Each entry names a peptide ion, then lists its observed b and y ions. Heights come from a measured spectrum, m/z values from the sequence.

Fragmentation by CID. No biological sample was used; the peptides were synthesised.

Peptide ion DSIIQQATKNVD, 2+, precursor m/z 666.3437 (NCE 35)
203.0663 2 b2
233.1132 21 y2
316.1503 14 b3
324.1716 1 y6(2+)
347.1561 17 y3
388.2009 2 y7(2+)
429.2344 35 b4
452.2302 5 y8(2+)
475.2511 30 y4
493.2693 72 b9(2+)
508.7722 12 y9(2+)
550.2908 969 b10(2+)
557.2930 29 b5
565.3142 15 y10(2+)
576.2988 41 y5
599.8250 999 b11(2+)
608.8303 45 y11(2+)
647.3359 62 y6
685.3515 18 b6
756.3887 31 b7
775.3945 16 y7
857.4363 74 b8
903.4531 21 y8
985.5313 114 b9
1016.5371 15 y9
1099.5742 189 b10
1129.6212 2 y10
1198.6426 2 b11

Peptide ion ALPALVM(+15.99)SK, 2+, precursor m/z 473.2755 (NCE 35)
147.1128 1 y1
185.1284 25 b2
234.1448 3 y2
240.6280 1 y4(2+)
282.1812 3 b3
332.6885 1 y6(2+)
353.2183 5 b4
381.1802 999 y3
381.2149 999 y7(2+)
437.7570 1 y8(2+)
466.3024 21 b5
480.2487 22 y4
565.3708 10 b6
593.3327 8 y5
664.3698 5 y6
712.4062 4 b7
761.4226 102 y7
799.4382 1 b8
874.5067 1 y8

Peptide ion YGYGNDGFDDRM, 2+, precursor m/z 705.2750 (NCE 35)
221.0921 61 b2
306.1594 224 y2
384.1554 109 b3
421.1864 476 y3
428.1687 38 y7(2+)
441.1768 58 b4
485.1902 47 y8(2+)
513.7009 31 y9(2+)
536.2133 447 y4
555.2198 225 b5
595.2325 745 y10(2+)
623.7433 291 y11(2+)
630.7495 252 b11(2+)
670.2467 367 b6
683.2817 433 y5
727.2682 28 b7
740.3032 999 y6
855.3301 437 y7
874.3366 42 b8
969.3730 296 y8
989.3635 218 b9
1026.3945 725 y9
1104.3905 87 b10
1189.4579 81 y10
1246.4794 74 y11
1260.4916 5 b11

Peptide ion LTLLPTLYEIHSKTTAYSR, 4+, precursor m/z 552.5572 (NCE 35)
175.1190 1 y1
213.1108 1 y3(2+)
215.1390 43 b2
248.6293 1 y4(2+)
262.1510 1 y2
276.1521 2 y7(3+)
299.1532 2 y5(2+)
305.1628 1 y8(3+)
328.2231 24 b3
349.6770 4 y6(2+)
350.8491 2 y9(3+)
388.5438 7 y10(3+)
413.7245 33 y7(2+)
425.2143 10 y3
431.5580 6 y11(3+)
441.3072 53 b4
457.2405 12 y8(2+)
485.9124 55 y12(3+)
496.2514 15 y4
525.7700 37 y9(2+)
537.6432 40 b14(3+)
538.3599 44 b5
557.2897 4 y14(3+)
571.3258 5 b15(3+)
582.3120 18 y10(2+)
589.6406 999 y15(3+)
595.0049 5 b16(3+)
597.2991 12 y5
627.3353 254 y16(3+)
639.4076 9 b6
646.8333 25 y11(2+)
647.8739 9 b11(2+)
649.3593 8 b17(3+)
665.0300 737 y17(3+)
691.3900 7 b12(2+)
698.7125 104 y18(3+)
728.3650 63 y12(2+)
752.4916 5 b7
755.4374 5 b13(2+)
784.9070 11 y13(2+)
805.9612 3 b14(2+)
826.4418 2 y7
835.4308 10 y14(2+)
856.4851 1 b15(2+)
883.9572 159 y15(2+)
913.4738 2 y8
915.5550 1 b8
940.4993 7 y16(2+)
973.5353 1 b17(2+)
1017.0513 1 b18(2+)
1044.5975 1 b9
1050.5327 1 y9
1157.6816 1 b10

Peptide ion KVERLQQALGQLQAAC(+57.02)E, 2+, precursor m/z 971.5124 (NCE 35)
308.0911 94 y2
357.2133 13 b3
379.1282 41 y3
450.1653 65 y4
477.2800 6 b8(2+)
513.3143 52 b4
533.8220 21 b9(2+)
562.3328 15 b10(2+)
578.2239 130 y5
626.3621 137 b11(2+)
626.3984 137 b5
682.9041 93 b12(2+)
691.3079 192 y6
746.9333 281 b13(2+)
754.4570 345 b6
782.4519 427 b14(2+)
793.4094 35 y14(2+)
817.9705 579 b15(2+)
819.3665 63 y7
857.9307 13 y15(2+)
876.3880 240 y8
882.5156 373 b7
897.9858 563 b16(2+)
907.4649 76 y16(2+)
953.5527 440 b8
989.4720 89 y9
1060.5092 105 y10
1066.6367 999 b9
1123.6582 211 b10
1188.5677 72 y11
1251.7168 494 b11
1316.6263 36 y12
1364.8009 536 b12
1429.7104 14 y13
1492.8595 232 b13
1563.8966 73 b14
1585.8115 65 y14
1634.9337 110 b15
1714.8541 30 y15
1794.9644 1 b16
1813.9225 13 y16

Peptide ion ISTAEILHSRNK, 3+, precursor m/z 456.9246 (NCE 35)
147.1128 1 y1
201.1234 130 b2
252.6481 2 y4(2+)
261.1557 3 y2
302.1711 3 b3
321.1775 9 y5(2+)
373.2082 89 b4
377.7196 6 y6(2+)
417.2568 4 y3
433.2425 7 b8(2+)
434.2616 24 y7(2+)
476.7585 1 b9(2+)
498.7829 57 y8(2+)
502.2508 4 b5
504.2889 7 y4
534.3015 176 y9(2+)
554.8091 7 b10(2+)
584.8253 849 y10(2+)
611.8306 13 b11(2+)
615.3348 6 b6
628.3413 999 y11(2+)
641.3478 8 y5
728.4189 3 b7
754.4318 2 y6
865.4778 1 b8
867.5159 1 y7
952.5098 1 b9
996.5585 1 y8

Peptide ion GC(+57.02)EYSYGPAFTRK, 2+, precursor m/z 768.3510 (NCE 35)
218.0594 14 b2
303.2139 57 y2
347.1020 219 b3
388.7243 61 y7(2+)
404.2616 235 y3
470.2560 70 y8(2+)
510.1653 137 b4
513.7720 45 y9(2+)
551.3300 302 y4
595.3036 455 y10(2+)
597.1973 171 b5
622.3671 248 y5
659.8250 170 y11(2+)
695.2982 160 b12(2+)
719.4199 858 y6
739.8403 299 y12(2+)
760.2607 233 b6
776.4413 999 y7
817.2821 115 b7
914.3349 5 b8
939.5047 976 y8
985.3720 26 b9
1026.5367 892 y9
1132.4404 62 b10
1189.6000 374 y10
1318.6426 111 y11
1389.5892 59 b12

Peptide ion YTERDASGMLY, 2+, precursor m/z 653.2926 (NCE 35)
265.1183 10 b2
295.1652 159 y2
333.1481 2 b5(2+)
394.1609 3 b3
412.1827 4 b7(2+)
426.2057 29 y3
440.6934 9 b8(2+)
456.7158 4 y8(2+)
483.2272 22 y4
506.2137 193 b9(2+)
521.2371 11 y9(2+)
550.2620 33 b4
562.7557 999 b10(2+)
570.2592 77 y5
571.7610 117 y10(2+)
641.2963 23 y6
665.2889 19 b5
736.3260 89 b6
756.3232 13 y7
823.3581 95 b7
880.3795 81 b8
912.4244 13 y8
1011.4200 443 b9
1041.4669 27 y9
1124.5040 197 b10
1142.5146 7 y10

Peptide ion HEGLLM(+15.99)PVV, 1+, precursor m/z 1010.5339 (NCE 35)
314.2074 36 y3
324.1302 11 b3
437.2143 75 b4
461.2428 55 y4
550.2984 216 b5
574.3269 13 y5
687.4109 5 y6
697.3338 999 b6
744.4324 52 y7
794.3865 23 b7
873.4750 48 y8
893.4550 460 b8

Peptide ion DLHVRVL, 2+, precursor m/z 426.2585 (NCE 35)
132.1019 3 y1
229.1183 14 b2
231.1703 10 y2
233.1264 1 b4(2+)
243.6736 1 y4(2+)
311.1770 75 b5(2+)
312.2030 999 y5(2+)
360.7112 114 b6(2+)
366.1772 142 b3
368.7451 294 y6(2+)
387.2714 130 y3
465.2456 31 b4
486.3398 288 y4
621.3467 33 b5
623.3987 121 y5
720.4152 13 b6
736.4828 1 y6

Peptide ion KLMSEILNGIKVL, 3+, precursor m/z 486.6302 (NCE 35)
180.1363 3 y3(2+)
187.1170 9 b3(2+)
231.1703 51 y2
236.6783 10 y4(2+)
242.1863 60 b2
265.1891 9 y5(2+)
295.1544 10 b5(2+)
322.2105 176 y6(2+)
351.6964 37 b6(2+)
359.2653 139 y3
373.2268 107 b3
378.7525 124 y7(2+)
408.2384 414 b7(2+)
435.2946 39 y8(2+)
460.2588 16 b4
465.2599 312 b8(2+)
472.3493 332 y4
493.7706 46 b9(2+)
499.8159 13 y9(2+)
529.3708 312 y5
543.3319 38 y10(2+)
550.3126 53 b10(2+)
589.3014 100 b5
614.3601 170 b11(2+)
643.4138 401 y6
663.8943 999 b12(2+)
665.3942 251 y12(2+)
702.3855 479 b6
756.4978 19 y7
815.4695 146 b7
869.5818 2 y8
929.5125 6 b8
986.5339 7 b9
998.6245 1 y9
1099.6180 26 b10

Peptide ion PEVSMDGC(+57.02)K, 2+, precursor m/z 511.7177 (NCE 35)
147.1128 20 y1
227.1026 279 b2
240.0996 18 y4(2+)
307.1435 14 y2
326.1711 145 b3
349.1358 30 y6(2+)
364.1649 155 y3
413.2031 52 b4
463.1913 46 y8(2+)
479.1919 999 y4
544.2435 38 b5
610.2324 59 y5
659.2705 160 b6
697.2643 338 y6
716.2920 18 b7
796.3328 603 y7
876.3226 207 b8
925.3754 112 y8

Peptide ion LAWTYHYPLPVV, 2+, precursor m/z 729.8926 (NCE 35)
217.1547 3 y2
314.2074 335 y3
371.2078 20 b3
427.2915 14 y4
468.2242 3 b7(2+)
472.2554 21 b4
494.2686 2 y8(2+)
516.7505 8 b8(2+)
524.3442 38 y5
544.7924 1 y9(2+)
573.2925 28 b9(2+)
621.8190 586 b10(2+)
637.8320 189 y10(2+)
671.3531 960 b11(2+)
673.3506 19 y11(2+)
687.4076 37 y6
772.3777 33 b6
824.4665 41 y7
935.4410 85 b7
987.5298 69 y8
1032.4938 37 b8
1088.5775 74 y9
1145.5779 999 b9
1242.6306 1 b10
1274.6569 20 y10
1341.6990 16 b11
1345.6940 2 y11